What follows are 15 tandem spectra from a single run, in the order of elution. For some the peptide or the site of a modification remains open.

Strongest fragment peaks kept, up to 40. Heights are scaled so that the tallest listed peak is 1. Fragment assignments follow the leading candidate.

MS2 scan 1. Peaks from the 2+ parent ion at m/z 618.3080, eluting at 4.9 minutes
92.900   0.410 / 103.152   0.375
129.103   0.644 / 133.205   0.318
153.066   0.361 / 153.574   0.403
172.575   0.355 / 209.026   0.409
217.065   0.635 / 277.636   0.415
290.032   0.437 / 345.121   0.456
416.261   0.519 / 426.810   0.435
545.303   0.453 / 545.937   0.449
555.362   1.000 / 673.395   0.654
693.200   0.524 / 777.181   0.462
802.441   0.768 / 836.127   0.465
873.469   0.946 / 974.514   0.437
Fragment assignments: y3 416.261, y4 545.303, y5 673.395, y6 802.441, y7 873.469, y8 974.514, b3-H2O 345.121
Peptide: M(ox)NTAEKERQL, 99%
Calculated mass: 1234.5976 Da
Taxon: Nitrospira moscoviensis
Order not fixed by the main ion series: M1-N2, R8-L10

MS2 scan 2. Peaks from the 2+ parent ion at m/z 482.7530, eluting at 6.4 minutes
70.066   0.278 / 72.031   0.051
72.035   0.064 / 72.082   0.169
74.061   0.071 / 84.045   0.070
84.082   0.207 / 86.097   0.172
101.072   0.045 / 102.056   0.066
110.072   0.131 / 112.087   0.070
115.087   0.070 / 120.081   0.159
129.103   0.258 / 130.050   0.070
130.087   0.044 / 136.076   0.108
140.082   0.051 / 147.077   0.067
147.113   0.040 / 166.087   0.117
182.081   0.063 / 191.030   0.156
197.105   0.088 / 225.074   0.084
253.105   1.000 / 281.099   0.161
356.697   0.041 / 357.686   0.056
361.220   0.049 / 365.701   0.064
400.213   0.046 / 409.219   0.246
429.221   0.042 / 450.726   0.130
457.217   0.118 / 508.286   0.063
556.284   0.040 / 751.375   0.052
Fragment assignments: y1 166.087, y3 409.219, y4 508.286, y6 751.375, b4 457.217, b5 556.284, b6(2+) 356.697, b7(2+) 400.213, b2-NH3 197.105, a4 429.221, V immonium 72.082, E-H2O immonium 84.045, E immonium 102.056, R-NH3 immonium 112.087, F immonium 120.081
Peptide: GRNEVRSF, 90%
Calculated mass: 963.4886 Da
Taxon: Nitrospira moscoviensis
Order not fixed by the main ion series: G1-R2, N3-E4

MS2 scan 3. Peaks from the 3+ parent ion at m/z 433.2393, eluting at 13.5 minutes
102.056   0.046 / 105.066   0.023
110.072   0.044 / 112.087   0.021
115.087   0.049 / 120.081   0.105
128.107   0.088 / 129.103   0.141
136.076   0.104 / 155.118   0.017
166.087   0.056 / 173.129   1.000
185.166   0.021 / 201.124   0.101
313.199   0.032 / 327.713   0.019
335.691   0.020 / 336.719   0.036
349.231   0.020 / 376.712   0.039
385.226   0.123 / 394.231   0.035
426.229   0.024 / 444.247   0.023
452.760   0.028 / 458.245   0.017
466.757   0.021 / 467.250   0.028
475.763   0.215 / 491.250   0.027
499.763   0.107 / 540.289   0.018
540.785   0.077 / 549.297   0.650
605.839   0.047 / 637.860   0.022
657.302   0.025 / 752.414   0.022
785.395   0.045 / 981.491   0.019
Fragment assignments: y1 166.087, y5 657.302, y6 785.395, y8(2+) 499.763, y9(2+) 549.297, y10(2+) 605.839, b2 201.124, y8-NH3 981.491, y8-NH3(2+) 491.250, y9-H2O(2+) 540.289, y9-NH3(2+) 540.785, a2 173.129, int(VGR) 313.199, R-NH3 immonium 112.087, F immonium 120.081, Y immonium 136.076
Peptide: SIVGRKGRDYF, 98%
Calculated mass: 1296.6939 Da
Taxon: Nitrospira moscoviensis
Order not fixed by the main ion series: G4-R5, G7-Y10

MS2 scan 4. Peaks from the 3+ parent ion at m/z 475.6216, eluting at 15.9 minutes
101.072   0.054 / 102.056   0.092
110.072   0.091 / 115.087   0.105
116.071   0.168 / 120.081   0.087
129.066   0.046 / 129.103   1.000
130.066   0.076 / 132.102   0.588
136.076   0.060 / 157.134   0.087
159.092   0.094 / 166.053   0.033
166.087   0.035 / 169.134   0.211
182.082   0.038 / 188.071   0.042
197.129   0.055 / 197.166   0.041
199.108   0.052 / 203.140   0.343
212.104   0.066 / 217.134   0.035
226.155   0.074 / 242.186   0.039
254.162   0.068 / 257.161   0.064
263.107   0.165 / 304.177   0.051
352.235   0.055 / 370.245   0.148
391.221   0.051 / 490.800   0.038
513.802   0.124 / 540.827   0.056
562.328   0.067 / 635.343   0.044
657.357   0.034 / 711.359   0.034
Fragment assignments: y1 132.102, y2 203.140, b2 129.066, b3 257.161, b4 370.245, b10(2+) 513.802, b11(2+) 562.328, b4-H2O 352.235, a2 101.072
Peptide: GAKIKIKDGDPVAL, 98%
Calculated mass: 1423.8399 Da
Taxon: Nitrospira moscoviensis
Order not fixed by the main ion series: G1-A2, K5-D10

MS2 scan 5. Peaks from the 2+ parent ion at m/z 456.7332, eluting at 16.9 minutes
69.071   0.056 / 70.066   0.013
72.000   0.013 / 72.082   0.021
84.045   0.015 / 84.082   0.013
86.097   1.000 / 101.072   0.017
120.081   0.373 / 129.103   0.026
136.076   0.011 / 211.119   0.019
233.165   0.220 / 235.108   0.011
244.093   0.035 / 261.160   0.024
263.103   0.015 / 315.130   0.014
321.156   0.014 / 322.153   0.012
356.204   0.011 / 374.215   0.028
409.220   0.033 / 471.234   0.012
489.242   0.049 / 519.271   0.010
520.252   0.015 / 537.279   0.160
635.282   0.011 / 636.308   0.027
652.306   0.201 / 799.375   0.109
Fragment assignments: y3 409.220, y4 537.279, y5 652.306, y6 799.375, b2 261.160, y2-NH3 321.156, y4-H2O 519.271, y4-NH3 520.252, y5-NH3 635.282, a2 233.165, int(FD-CO) 235.108, int(DQ) 244.093, int(FD) 263.103, int(DQA) 315.130, int(QAR) 356.204, int(DQAR) 471.234, Q-NH3 immonium 84.045, L/I immonium 86.097, Q immonium 101.072, F immonium 120.081, Y immonium 136.076
Peptide: IFDQARY, 95%
Calculated mass: 911.4501 Da
Taxon: Nitrospira moscoviensis
Order not fixed by the main ion series: A5-Y7

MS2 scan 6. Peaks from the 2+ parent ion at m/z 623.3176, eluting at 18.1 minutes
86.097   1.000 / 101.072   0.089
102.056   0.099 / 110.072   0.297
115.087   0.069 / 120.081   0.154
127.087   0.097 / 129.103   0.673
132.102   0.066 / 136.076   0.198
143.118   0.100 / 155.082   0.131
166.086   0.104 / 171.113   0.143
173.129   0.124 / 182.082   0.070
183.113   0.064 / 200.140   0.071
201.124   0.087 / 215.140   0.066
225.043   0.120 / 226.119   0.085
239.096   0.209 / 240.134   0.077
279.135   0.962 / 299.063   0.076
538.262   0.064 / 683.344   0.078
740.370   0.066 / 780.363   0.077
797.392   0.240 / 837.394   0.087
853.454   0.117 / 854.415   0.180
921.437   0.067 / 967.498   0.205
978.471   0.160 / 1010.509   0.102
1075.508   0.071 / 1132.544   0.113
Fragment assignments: y1 182.082, y2 279.135, y8 921.437, y9 978.471, y10 1075.508, y10(2+) 538.262, y11 1132.544, b2 171.113, b9 853.454, b10 967.498, a2 143.118, int(GP-CO) 127.087, int(GP) 155.082, L/I immonium 86.097, Y immonium 136.076
Peptide: IGPGGIRSDNPY, 99%
Calculated mass: 1244.6149 Da
Taxon: Nitrospira moscoviensis
Order not fixed by the main ion series: G5-D9

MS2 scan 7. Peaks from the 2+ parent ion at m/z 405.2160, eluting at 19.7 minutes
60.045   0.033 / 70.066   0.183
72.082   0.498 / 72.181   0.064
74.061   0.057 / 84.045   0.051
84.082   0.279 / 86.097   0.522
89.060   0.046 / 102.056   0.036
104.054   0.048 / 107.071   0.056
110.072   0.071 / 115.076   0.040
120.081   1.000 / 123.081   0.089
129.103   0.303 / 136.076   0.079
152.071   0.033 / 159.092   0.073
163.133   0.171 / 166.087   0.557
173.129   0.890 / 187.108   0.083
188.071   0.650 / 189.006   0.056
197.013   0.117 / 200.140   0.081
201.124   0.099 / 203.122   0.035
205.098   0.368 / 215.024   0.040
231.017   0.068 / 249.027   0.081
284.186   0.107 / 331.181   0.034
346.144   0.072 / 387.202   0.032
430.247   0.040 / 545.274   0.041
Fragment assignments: y1 166.087, b2 200.140, b3 331.181, b4 430.247, b5 545.274, int(MVD) 346.144, V immonium 72.082, K-NH3 immonium 84.082, M immonium 104.054, F immonium 120.081
Peptide: AKMVDVF, 65%

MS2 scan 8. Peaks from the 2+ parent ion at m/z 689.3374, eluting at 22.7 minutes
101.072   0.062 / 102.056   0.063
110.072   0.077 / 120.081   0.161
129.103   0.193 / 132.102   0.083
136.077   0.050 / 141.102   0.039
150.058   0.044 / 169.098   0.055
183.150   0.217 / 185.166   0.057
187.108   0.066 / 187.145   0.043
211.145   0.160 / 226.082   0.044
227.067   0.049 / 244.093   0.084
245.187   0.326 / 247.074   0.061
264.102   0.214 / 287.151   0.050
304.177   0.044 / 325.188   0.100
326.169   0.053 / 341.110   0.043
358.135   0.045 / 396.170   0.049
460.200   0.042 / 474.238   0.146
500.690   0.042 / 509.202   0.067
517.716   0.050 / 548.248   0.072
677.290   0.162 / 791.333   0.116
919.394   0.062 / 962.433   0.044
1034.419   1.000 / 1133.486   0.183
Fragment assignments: y1 132.102, y2 245.187, b2 304.177, b4 548.248, b5 677.290, b6 791.333, b6(2+) 396.170, b7 919.394, b7(2+) 460.200, b8 1034.419, b8(2+) 517.716, b9 1133.486, b2-NH3 287.151, b8-NH3(2+) 509.202, int(EN-H2O) 226.082, int(EN) 244.093, int(NQD) 358.135, Q immonium 101.072, E immonium 102.056, F immonium 120.081
Peptide: FRDEENQDVLL, 99%
Calculated mass: 1376.6572 Da
Taxon: Nitrospira moscoviensis
Order not fixed by the main ion series: F1-R2, D3-E4

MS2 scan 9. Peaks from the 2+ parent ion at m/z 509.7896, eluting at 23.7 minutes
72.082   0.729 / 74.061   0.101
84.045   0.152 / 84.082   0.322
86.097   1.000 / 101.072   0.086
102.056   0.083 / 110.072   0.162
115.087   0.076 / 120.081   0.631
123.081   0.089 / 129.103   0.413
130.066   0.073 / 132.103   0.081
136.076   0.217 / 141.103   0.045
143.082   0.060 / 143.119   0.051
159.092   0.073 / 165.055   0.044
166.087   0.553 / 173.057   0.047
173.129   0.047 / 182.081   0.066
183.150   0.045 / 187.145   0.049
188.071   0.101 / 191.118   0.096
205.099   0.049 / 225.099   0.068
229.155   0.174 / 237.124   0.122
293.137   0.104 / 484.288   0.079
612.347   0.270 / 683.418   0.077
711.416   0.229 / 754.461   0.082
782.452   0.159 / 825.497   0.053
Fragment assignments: y1 166.087, y2 237.124, b4 484.288, b6 612.347, b7 711.416, b8 782.452, a7 683.418, a8 754.461, int(AA-CO) 115.087, int(AA) 143.082, int(DG) 173.057, V immonium 72.082, L/I immonium 86.097, F immonium 120.081
Peptide: RVLDGAVAAF, 95%
Calculated mass: 1017.5607 Da
Taxon: Nitrospira moscoviensis
Order not fixed by the main ion series: R1-D4, G5-A6

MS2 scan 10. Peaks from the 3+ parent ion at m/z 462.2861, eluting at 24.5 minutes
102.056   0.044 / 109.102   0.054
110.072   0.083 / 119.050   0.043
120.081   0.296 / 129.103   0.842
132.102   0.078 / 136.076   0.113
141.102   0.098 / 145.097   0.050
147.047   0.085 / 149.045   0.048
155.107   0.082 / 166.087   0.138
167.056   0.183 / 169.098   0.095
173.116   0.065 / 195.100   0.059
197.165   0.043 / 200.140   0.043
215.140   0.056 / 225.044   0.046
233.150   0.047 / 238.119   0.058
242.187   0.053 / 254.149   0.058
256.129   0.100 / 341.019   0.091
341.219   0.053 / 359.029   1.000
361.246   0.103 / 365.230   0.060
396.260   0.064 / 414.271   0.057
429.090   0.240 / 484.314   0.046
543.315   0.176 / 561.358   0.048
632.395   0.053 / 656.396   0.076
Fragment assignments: y1 132.102, y2 233.150, y3 361.246, y5 561.358, y6 632.395, y7(2+) 365.230, b4 414.271, b5 543.315, b6 656.396, y2-H2O 215.140, b4-H2O 396.260, a2 145.097, E immonium 102.056
Peptide: TAKLEIPASIKTL, 99%
Calculated mass: 1383.8337 Da
Taxon: Nitrospira moscoviensis
Order not fixed by the main ion series: T1-L4, S9-I10

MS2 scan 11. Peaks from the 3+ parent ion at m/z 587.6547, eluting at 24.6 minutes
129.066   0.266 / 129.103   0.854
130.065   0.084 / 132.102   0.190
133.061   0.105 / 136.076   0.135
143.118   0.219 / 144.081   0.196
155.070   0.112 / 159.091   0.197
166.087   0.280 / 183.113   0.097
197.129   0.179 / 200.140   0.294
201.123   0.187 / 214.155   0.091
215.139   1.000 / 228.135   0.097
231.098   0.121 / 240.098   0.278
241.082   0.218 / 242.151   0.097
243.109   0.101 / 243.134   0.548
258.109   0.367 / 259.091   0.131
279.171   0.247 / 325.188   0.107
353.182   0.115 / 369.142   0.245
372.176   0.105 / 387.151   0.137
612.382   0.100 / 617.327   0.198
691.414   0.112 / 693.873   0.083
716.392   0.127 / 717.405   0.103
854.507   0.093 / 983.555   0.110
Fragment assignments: y1 166.087, y2 279.171, y6 691.414, b2 243.134, b3 372.176, a2 215.139, int(EEQ-H2O) 369.142, int(EEQ) 387.151
Peptide: LEEQIEEAKKQGVLF, 90%
Calculated mass: 1759.9356 Da
Taxon: Nitrospira moscoviensis
Order not fixed by the main ion series: L1-E2, Q4-K9, K10-V13

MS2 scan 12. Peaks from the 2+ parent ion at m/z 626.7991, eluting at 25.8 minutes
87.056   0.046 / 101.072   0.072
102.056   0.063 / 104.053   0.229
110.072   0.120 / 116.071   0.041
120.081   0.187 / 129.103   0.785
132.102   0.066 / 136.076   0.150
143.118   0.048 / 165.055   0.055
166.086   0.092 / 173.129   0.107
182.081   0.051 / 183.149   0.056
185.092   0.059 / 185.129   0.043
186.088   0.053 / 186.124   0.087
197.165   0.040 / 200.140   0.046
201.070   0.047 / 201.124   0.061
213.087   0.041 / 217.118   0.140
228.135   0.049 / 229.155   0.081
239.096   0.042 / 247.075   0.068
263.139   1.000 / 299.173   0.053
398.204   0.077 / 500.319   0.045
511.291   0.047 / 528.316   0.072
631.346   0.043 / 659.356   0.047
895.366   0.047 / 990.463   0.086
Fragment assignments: y1 166.086, y2 263.139, b5 528.316, b6 659.356, b9 990.463, b4-NH3 398.204, b5-NH3 511.291, a5 500.319, int(DP-CO) 185.092, int(AN) 186.088, int(NI-CO) 200.140, int(DP) 213.087, int(NI) 228.135, int(MD) 247.075, int(ANI) 299.173, N immonium 87.056, M immonium 104.053, F immonium 120.081
Peptide: KTANIMDTDPF, 90%
Calculated mass: 1251.5805 Da
Taxon: Nitrospira moscoviensis
Order not fixed by the main ion series: K1-I5, D7-D9

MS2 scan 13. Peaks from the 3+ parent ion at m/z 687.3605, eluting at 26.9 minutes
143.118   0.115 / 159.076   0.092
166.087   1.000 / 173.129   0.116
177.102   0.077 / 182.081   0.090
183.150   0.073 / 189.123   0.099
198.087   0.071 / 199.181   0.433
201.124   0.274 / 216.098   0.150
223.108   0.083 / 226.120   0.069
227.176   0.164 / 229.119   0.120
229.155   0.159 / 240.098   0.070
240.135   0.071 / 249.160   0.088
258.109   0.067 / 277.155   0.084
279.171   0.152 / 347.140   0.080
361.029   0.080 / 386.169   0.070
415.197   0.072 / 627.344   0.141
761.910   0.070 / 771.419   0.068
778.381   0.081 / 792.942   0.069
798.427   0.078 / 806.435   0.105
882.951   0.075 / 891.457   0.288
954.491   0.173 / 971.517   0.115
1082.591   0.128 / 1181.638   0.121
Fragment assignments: y1 166.087, y2 279.171, b2 227.176, b5 627.344, b8 954.491, b9 1082.591, b14(2+) 798.427, b16(2+) 891.457, b16-NH3(2+) 882.951, a2 199.181, int(SQ-H2O) 198.087, int(DL-CO) 201.124, int(SQ) 216.098, int(DL) 229.119, int(AAD) 258.109, int(QAAD) 386.169, int(SQQA) 415.197
Peptide: LLEDRPTEKVSQQAADLF, 90%
Calculated mass: 2059.0586 Da
Taxon: Nitrospira moscoviensis
Order not fixed by the main ion series: E3-R5, P6-E8, V10-A14, A15-D16

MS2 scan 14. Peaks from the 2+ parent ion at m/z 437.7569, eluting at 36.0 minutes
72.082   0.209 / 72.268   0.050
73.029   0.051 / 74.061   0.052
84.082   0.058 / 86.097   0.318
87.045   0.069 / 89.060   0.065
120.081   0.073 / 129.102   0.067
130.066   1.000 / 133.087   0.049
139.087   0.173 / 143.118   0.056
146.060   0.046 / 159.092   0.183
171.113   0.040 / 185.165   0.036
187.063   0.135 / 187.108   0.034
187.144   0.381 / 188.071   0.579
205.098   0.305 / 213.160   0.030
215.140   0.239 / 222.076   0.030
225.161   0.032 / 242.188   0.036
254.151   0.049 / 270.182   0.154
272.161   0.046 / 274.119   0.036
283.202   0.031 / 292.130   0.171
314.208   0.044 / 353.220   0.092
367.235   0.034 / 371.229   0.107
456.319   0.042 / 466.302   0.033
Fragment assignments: y1 205.098, y2 292.130, b2 215.140, b3 314.208, b4 371.229, y2-H2O 274.119, b4-H2O 353.220, b5-H2O 466.302, a1 74.061, a2 187.144, int(GI-CO) 143.118, int(GI) 171.113, int(LV-CO) 185.165, int(VS) 187.108, int(LV) 213.160, int(LVG) 270.182, V immonium 72.082, L/I immonium 86.097, W immonium 159.092
Peptide: TLVGIVSW, 90%
Calculated mass: 873.4960 Da
Taxon: Bos taurus
Order not fixed by the main ion series: T1-L2, I5-V6

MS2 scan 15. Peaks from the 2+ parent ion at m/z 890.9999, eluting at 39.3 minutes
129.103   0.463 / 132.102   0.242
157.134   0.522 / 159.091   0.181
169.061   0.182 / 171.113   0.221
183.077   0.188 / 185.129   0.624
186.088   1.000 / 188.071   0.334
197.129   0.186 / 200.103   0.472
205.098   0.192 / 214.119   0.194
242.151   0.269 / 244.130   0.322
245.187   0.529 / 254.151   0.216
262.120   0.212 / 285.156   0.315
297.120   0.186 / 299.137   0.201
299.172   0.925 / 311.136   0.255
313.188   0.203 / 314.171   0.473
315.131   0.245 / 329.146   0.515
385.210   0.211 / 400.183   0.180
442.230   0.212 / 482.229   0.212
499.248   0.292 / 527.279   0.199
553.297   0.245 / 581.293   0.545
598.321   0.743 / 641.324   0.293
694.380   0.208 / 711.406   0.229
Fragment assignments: y1 132.102, y2 245.187, b2 185.129, b3 314.171, b4 385.210, b5 499.248, b6 598.321, b7 711.406, b5-NH3 482.229, b6-NH3 581.293, b7-NH3 694.380, a2 157.134, int(ANV) 285.156, int(EAN-H2O) 297.120, int(QLG) 299.172, int(AQE-H2O) 311.136, int(IAQ) 313.188, int(EAN) 315.131, int(AQE) 329.146, int(AQEA) 400.183, int(IAQE) 442.230
Peptide: ALEANVIAQEAQLGQLL, 99%
Calculated mass: 1779.9731 Da
Taxon: Nitrospira moscoviensis
Order not fixed by the main ion series: A1-L2, A8-Q15

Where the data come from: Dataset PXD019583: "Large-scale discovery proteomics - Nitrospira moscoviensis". Source organism: Nitrospira moscoviensis. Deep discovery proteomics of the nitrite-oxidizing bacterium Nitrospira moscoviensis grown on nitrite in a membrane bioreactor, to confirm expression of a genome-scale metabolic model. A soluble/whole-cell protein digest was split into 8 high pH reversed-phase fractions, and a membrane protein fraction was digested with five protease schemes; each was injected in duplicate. Recorded for this sample: strain: M-1; genome: NZ_CP011801.1; material: cells; medium: NOB mineral salts medium with nitrite; setting: membrane bioreactor, steady state; extract: membrane protein fraction (DDM solubilised). Proteins were cut into peptides with chymotrypsin. The data come from Q Exactive.